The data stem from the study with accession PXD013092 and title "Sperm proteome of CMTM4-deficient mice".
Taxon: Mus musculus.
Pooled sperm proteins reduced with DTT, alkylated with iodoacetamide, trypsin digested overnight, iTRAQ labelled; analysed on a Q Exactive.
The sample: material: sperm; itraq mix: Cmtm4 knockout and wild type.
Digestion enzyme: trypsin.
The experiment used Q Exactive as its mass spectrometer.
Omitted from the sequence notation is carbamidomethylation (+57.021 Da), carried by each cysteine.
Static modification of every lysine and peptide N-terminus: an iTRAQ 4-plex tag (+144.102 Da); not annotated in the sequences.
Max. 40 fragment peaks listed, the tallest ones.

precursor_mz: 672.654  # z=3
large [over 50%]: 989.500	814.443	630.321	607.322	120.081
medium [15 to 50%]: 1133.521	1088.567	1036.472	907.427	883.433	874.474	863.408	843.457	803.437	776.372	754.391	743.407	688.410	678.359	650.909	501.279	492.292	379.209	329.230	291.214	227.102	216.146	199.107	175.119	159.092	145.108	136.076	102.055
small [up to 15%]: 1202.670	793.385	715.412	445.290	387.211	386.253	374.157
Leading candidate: ALYDFEPENDGELGFR
Reliability: 0.99
Modifications: only the fixed ones; Backbone bonds with an ion: 12 of 15; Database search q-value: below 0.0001; Source protein: Endophilin-A2 (Sh3gl1, Q62419); Location: 313-328; Protein's organism: Mus musculus; Observed mass: 2014.940 Da
Identified fragments: immonium E = 102.055; immonium F = 120.081; immonium Y = 136.076; whole tag = 145.108; y1+ = 175.119; int EP-CO = 199.107; b1+ = 216.146; int EP = 227.102; b2+ = 329.230; y3+ = 379.209; b3+ = 492.292; b4+ = 607.322; y6+ = 678.359; b5+ = 754.391; y7+ = 793.385; b6+ = 883.433; y8+ = 907.427; y9+ = 1036.472; y10+ = 1133.521